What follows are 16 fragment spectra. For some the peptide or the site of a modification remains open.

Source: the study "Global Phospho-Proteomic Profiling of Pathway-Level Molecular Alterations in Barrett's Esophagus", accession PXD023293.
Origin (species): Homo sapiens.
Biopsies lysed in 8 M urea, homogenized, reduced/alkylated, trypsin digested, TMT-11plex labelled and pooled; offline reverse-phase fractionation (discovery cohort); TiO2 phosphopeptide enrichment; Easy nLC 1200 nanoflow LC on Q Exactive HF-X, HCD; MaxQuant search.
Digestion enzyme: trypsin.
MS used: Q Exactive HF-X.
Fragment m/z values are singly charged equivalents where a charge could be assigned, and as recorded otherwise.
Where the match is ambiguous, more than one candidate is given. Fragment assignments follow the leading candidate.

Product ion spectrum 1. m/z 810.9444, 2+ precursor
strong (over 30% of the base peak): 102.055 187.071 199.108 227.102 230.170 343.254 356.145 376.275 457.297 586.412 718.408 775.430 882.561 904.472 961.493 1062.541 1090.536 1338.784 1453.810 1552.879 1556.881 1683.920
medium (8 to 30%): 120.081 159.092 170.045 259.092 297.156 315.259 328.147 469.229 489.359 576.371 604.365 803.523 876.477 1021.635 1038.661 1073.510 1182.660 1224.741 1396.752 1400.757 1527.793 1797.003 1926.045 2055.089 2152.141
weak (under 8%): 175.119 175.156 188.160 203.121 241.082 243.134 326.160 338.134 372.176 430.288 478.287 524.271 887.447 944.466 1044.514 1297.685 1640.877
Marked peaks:
- whole tag, 230.170
- immonium F, 120.081
- b5, 803.523
- y1, 175.119
- y9, 1044.514
- b2, 478.287
Best hit: (+229.16)-FTVLLM(+15.99)PNGPMR
Estimated confidence: weak
Competing matches: (+229.16)-FTVLLMPNGPM(+15.99)R [very weak]

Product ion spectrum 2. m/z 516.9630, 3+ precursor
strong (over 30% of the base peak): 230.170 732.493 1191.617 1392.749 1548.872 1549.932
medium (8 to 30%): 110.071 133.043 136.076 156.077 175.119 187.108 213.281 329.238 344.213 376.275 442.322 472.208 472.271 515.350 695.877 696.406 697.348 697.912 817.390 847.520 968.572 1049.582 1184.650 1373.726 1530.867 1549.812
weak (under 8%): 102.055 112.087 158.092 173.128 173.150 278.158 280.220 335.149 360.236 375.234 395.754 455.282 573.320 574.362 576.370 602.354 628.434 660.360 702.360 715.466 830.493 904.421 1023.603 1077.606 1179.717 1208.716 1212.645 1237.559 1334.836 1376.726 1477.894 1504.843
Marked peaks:
- prec, 1548.872
- whole tag, 230.170
- y4, 732.493
- b5, 817.390
- y1, 376.275
- y2-NH3, 515.350
- y5, 847.520
- b1, 344.213
- b2, 472.271
- b3, 573.320
- b6, 904.421
- y5-NH3, 830.493
- b4, 702.360
- y4-NH3, 715.466
- y3-NH3, 628.434
- immonium R-NH3, 112.087
- y7, 1077.606
- immonium E, 102.055
Best hit: (+229.16)-NQTEDSLRK(+229.16)
Estimated confidence: very strong

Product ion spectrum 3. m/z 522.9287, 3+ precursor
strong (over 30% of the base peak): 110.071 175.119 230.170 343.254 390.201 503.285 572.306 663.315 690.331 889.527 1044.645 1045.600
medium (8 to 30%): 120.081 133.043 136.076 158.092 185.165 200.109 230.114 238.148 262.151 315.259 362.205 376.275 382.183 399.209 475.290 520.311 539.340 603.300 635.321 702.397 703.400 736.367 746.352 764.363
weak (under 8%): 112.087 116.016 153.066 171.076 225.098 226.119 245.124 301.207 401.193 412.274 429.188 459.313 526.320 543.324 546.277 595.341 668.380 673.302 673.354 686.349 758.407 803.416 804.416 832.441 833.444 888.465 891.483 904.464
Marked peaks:
- whole tag, 230.170
- y6, 690.331
- b2, 503.285
- y1, 175.119
- b1, 390.201
- immonium H, 110.071
- b3, 663.315
- y5, 603.300
- immonium C(cam), 133.043
- b4, 764.363
- immonium F, 120.081
- y2, 262.151
- y3, 399.209
- a2, 475.290
- b4-H2O, 746.352
- y1-NH3, 158.092
- a4, 736.367
- a1, 362.205
- y3-NH3, 382.183
- y3++, 200.109
- a3, 635.321
- immonium R-NH3, 112.087
- SGFH internal, 429.188
- y2-NH3, 245.124
- y4, 546.277
- y7 isotope, 804.416
- y7, 803.416
- y6-NH3, 673.302
- y8, 904.464
- HS internal, 225.098
Best hit: (+229.16)-C(+57.02)IC(+57.02)TLSGFHSR
Estimated confidence: very strong

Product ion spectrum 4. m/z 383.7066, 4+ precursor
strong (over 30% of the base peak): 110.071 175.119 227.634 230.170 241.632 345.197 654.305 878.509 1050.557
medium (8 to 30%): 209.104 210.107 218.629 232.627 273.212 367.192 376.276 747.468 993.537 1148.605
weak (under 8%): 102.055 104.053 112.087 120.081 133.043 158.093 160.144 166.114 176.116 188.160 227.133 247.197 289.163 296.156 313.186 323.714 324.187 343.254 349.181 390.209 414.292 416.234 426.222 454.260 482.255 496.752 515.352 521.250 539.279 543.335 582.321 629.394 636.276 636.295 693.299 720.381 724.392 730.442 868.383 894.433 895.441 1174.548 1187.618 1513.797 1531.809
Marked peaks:
- immonium H, 110.071
- whole tag, 230.170
- b1, 345.197
- b4, 654.305
- b2++, 241.632
- y7, 1050.557
- y5, 878.509
- y1, 376.276
- y6, 993.537
- y4, 747.468
- b2-H2O++, 232.627
- b3, 539.279
- immonium M, 104.053
- b4-H2O, 636.295
- y3-NH3, 629.394
- prec, 1531.809
- a2, 454.260
- y2-NH3, 515.352
- immonium R-NH3, 112.087
- b2, 482.255
- y4-NH3, 730.442
- b6-H2O, 868.383
- y8, 1187.618
- y3++, 323.714
Best hit: (+229.16)-DHGDMTNRK(+229.16)
Estimated confidence: very strong

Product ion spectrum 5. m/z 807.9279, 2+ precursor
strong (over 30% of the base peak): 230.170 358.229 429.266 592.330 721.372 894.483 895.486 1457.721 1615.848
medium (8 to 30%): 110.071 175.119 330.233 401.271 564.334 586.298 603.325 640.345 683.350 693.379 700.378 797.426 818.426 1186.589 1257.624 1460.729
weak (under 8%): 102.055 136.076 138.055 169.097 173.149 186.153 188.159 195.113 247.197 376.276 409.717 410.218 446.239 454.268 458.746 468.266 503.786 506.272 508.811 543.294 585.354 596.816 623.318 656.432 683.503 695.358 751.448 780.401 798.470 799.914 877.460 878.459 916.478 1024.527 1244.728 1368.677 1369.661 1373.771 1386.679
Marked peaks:
- b4, 721.372
- y8, 894.483
- b1, 358.229
- whole tag, 230.170
- b3, 592.330
- b2, 429.266
- a4, 693.379
- y11, 1257.624
- y1, 175.119
- a1, 330.233
- y7, 797.426
- b5, 818.426
- y6, 700.378
- y5-NH3, 586.298
- y6-NH3, 683.350
- y10, 1186.589
- a2, 401.271
- y5, 603.325
- a3, 564.334
- y7-NH3, 780.401
- PP internal, 195.113
- immonium Y, 136.076
- y8-NH3, 877.460
- immonium E, 102.055
- y4, 506.272
- PPPPAY internal, 623.318
- PA internal, 169.097
Best hit: (+229.16)-QAYEPPPPPAYR
Estimated confidence: very strong

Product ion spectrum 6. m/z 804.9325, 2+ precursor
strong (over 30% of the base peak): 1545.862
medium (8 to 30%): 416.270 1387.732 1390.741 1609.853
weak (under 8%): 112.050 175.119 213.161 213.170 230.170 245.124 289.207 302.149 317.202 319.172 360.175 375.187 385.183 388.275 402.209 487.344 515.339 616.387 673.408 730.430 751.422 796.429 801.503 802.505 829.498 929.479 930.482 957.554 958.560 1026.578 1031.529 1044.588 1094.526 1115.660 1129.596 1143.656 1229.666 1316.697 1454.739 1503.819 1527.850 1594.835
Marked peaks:
- b2, 416.270
- whole tag, 230.170
- b1, 317.202
- b3, 515.339
- y12-CH4SO, 1129.596
- b6, 730.430
- a10, 1115.660
- a2, 388.275
- b9, 1044.588
- b7, 829.498
- y1, 175.119
- b4, 616.387
- b9-H2O, 1026.578
- a1, 289.207
- y3-NH3, 302.149
- y3, 319.172
- a3, 487.344
- y2-NH3, 245.124
- y10-CH4SO, 929.479
- y4-CH4SO, 402.209
- a7, 801.503
- y11, 1094.526
- b8, 957.554
- b10, 1143.656
- b5, 673.408
Best hit: (+229.16)-SVVTGGVQSVM(+15.99)GSR
Estimated confidence: very strong

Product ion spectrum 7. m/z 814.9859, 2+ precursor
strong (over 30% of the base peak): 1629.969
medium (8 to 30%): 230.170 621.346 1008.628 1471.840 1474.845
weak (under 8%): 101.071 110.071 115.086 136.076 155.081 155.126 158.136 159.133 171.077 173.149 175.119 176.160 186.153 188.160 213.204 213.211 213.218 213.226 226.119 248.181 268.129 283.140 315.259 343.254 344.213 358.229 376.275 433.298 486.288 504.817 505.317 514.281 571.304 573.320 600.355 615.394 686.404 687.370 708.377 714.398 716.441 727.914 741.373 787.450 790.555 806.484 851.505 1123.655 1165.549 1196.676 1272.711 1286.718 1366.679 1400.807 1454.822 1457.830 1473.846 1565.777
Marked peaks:
- whole tag, 230.170
- b3, 621.346
- y5, 1008.628
- y7, 1286.718
- b1, 343.254
- a1, 315.259
- y2, 433.298
- y5++, 504.817
- y6, 1123.655
- y1, 376.275
- y3, 790.555
- immonium Y, 136.076
- b6, 1196.676
- b4, 708.377
Best hit: (+229.16)-LYDSMK(+229.16)GK(+229.16)
Estimated confidence: very strong

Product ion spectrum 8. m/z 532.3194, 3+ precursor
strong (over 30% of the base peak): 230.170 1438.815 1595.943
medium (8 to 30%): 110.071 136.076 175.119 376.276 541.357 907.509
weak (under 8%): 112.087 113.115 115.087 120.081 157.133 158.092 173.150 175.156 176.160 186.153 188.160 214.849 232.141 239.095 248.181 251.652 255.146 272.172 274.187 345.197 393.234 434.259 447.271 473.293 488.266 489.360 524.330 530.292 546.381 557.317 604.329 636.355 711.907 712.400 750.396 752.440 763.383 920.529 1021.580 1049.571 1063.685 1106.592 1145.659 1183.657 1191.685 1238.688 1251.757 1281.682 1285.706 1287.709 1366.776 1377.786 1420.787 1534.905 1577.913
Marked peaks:
- whole tag, 230.170
- y1, 376.276
- y3, 546.381
- b1, 345.197
- b6, 1106.592
- b5, 1049.571
- y2, 489.360
- a5, 1021.580
- b4, 920.529
Best hit: (+229.16)-DK(+229.16)SMEGLK(+229.16)
Estimated confidence: strong

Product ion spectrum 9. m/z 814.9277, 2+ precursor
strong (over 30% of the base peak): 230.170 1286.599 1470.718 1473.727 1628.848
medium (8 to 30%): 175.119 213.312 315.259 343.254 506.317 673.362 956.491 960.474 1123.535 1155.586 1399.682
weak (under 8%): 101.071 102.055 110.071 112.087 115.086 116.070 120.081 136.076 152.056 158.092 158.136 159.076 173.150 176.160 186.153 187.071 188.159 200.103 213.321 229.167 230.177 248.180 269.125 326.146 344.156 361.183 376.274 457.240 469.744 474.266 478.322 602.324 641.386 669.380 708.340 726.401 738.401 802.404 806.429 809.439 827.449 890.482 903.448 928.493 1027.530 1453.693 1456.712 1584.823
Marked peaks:
- prec, 1628.848
- whole tag, 230.170
- y11, 1286.599
- b1, 343.254
- a1, 315.259
- y1, 175.119
- b2, 506.317
- y10, 1123.535
- y9, 960.474
- y6, 673.362
- b6, 956.491
- b8, 1155.586
- immonium Y, 136.076
- b7, 1027.530
- y3-NH3, 344.156
- b3, 669.380
- y3, 361.183
- b5, 827.449
- immonium Q, 101.071
- y1-NH3, 158.092
- b4, 726.401
- b5-H2O, 809.439
- GE internal, 187.071
- immonium E, 102.055
- y4-NH3, 457.240
- immonium R-NH3, 112.087
- a2, 478.322
- AQ internal, 200.103
- y4, 474.266
- y8, 903.448
- y7, 802.404
- a3, 641.386
- y5, 602.324
- GT internal, 159.076
- a6, 928.493
Best hit: (+229.16)-IYYGTEAQIGER
Estimated confidence: very strong

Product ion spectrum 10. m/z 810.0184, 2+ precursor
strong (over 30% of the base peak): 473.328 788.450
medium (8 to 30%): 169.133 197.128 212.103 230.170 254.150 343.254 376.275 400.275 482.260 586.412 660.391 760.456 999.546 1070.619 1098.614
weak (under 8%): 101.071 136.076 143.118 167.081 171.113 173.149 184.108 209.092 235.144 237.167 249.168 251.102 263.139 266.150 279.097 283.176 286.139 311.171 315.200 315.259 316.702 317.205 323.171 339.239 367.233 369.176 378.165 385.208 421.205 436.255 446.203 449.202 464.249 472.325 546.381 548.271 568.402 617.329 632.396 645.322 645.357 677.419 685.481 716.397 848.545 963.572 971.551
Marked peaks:
- whole tag, 230.170
- y1, 376.275
- b1, 343.254
- a1, 315.259
- immonium Q, 101.071
- y2-NH3, 472.325
- y3, 546.381
Best hit: (+229.16)-LFQLQTLGLK(+229.16)
Estimated confidence: weak

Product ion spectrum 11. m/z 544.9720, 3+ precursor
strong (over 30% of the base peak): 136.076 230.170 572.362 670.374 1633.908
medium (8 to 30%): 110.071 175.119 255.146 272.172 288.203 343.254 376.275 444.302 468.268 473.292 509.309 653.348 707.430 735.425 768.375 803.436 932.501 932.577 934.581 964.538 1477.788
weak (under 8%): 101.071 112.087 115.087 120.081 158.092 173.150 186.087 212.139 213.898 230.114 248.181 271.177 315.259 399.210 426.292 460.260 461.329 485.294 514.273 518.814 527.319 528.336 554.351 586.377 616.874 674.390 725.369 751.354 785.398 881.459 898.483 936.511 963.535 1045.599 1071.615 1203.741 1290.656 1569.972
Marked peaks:
- y6, 670.374
- immonium Y, 136.076
- whole tag, 230.170
- b3, 572.362
- y1, 175.119
- b4, 735.425
- y7-NH3, 768.375
- y2, 272.172
- b2, 444.302
- y6-NH3, 653.348
- b1, 343.254
- y4-NH3, 468.268
- a4, 707.430
- y2-NH3, 255.146
- a1, 315.259
- b3-H2O, 554.351
- y7, 785.398
- immonium Q, 101.071
- TQ internal, 230.114
- immonium R-NH3, 112.087
- y11, 1290.656
- b2-H2O, 426.292
- y1-NH3, 158.092
- b6, 963.535
- GQGR internal, 399.210
- y8-NH3, 881.459
- y4, 485.294
- GQ internal, 186.087
- y8, 898.483
Best hit: (+229.16)-LTQYIDGQGRPR
Estimated confidence: very strong

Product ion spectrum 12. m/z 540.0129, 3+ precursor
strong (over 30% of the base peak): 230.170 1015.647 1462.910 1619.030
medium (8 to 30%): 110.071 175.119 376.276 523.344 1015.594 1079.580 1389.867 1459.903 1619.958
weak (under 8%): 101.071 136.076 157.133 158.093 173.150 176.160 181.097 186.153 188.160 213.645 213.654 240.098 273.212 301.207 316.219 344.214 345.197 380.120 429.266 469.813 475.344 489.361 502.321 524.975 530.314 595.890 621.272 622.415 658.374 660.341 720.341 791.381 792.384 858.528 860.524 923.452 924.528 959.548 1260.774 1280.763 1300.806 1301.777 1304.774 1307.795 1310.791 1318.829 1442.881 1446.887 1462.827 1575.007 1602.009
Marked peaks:
- whole tag, 230.170
- y1, 376.276
- b1, 301.207
- b4, 658.374
- a1, 273.212
- b2, 429.266
- b3, 530.314
- y7-NH3, 1300.806
- immonium Q, 101.071
- a3, 502.321
Best hit: (+229.16)-AQTQLNK(+229.16)K(+229.16)
Estimated confidence: strong

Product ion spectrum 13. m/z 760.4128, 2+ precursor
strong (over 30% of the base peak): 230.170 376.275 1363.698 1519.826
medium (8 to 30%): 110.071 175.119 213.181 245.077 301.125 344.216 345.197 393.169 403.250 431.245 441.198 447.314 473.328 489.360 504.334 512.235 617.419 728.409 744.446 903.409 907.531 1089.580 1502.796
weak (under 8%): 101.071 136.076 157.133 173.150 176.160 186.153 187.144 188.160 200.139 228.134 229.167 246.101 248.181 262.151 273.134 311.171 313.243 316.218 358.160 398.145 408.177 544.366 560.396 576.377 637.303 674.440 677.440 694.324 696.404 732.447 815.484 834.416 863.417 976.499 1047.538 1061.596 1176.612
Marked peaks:
- whole tag, 230.170
- prec, 1519.826
- y1, 376.275
- b1, 344.216
- b6, 903.409
- y4, 617.419
- b2, 431.245
- y2, 447.314
- y3, 504.334
- a2, 403.250
- y8, 1089.580
- EDL internal, 358.160
- y5, 732.447
- y9, 1176.612
- a1, 316.218
Best hit: (+229.16)-NSPMEDLGAK(+229.16)
Estimated confidence: very strong

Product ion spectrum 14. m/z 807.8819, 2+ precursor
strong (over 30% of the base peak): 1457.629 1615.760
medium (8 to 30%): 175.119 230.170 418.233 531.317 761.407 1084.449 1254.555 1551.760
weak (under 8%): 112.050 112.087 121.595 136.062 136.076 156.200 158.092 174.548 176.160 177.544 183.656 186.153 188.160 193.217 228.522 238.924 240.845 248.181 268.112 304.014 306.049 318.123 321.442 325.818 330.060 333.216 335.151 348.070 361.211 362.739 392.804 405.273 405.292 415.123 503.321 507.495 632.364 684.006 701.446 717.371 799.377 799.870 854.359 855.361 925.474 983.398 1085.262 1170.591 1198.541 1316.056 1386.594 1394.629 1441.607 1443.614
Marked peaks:
- whole tag, 230.170
- y10, 1254.555
- y1, 175.119
- b3, 531.317
- y8, 1084.449
- b2, 418.233
- b5, 761.407
- b4, 632.364
- b1, 361.211
- a1, 333.216
- immonium Y, 136.076
- y1-NH3, 158.092
- y2-NH3, 318.123
- y6, 854.359
- immonium R-NH3, 112.087
- prec-NH3++, 799.377
- y7, 983.398
- a3, 503.321
- y2, 335.151
Best hit: (+229.16)-MGITEYNNQC(+57.02)R
Estimated confidence: very strong

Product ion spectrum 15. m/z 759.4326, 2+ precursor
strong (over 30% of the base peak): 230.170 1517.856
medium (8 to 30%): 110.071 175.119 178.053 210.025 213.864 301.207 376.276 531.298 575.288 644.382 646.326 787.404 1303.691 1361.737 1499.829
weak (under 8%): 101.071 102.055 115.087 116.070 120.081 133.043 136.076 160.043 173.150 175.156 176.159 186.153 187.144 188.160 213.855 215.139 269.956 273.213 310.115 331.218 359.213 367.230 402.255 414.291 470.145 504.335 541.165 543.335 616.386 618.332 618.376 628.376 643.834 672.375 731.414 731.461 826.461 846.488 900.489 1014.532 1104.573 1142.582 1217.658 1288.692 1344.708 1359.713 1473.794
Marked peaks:
- prec, 1517.856
- whole tag, 230.170
- y1, 376.276
- a4, 644.382
- b5, 787.404
- b1, 301.207
- y4, 731.461
- b2, 414.291
- a1, 273.213
- y2, 504.335
- b3, 543.335
- y3, 618.376
- b7, 1014.532
- b6, 900.489
- y5, 846.488
- y8, 1217.658
- immonium E, 102.055
- b4, 672.375
- immonium Q, 101.071
- b8, 1142.582
- y7, 1104.573
Best hit: (+229.16)-ALEEDLNQK(+229.16)
Estimated confidence: very strong

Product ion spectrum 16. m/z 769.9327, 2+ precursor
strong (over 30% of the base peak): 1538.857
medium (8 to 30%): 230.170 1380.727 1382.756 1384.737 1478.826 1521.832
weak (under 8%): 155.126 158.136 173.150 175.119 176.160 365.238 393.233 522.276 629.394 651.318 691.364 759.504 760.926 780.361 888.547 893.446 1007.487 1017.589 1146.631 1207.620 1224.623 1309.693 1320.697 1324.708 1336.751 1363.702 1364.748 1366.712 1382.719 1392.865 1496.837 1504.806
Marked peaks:
- prec, 1538.857
- whole tag, 230.170
- y1, 175.119
- y6, 1017.589
- y7, 1146.631
- b1, 393.233
- b4, 780.361
- b2, 522.276
- y4, 759.504
- y5, 888.547
- b3, 651.318
- b7, 1364.748
- a1, 365.238
- y3-NH3, 629.394
- prec-H2O++, 760.926
- a7, 1336.751
- b6, 1007.487
- b5, 893.446
Best hit: (+229.16)-YEEEINK(+229.16)R
Estimated confidence: strong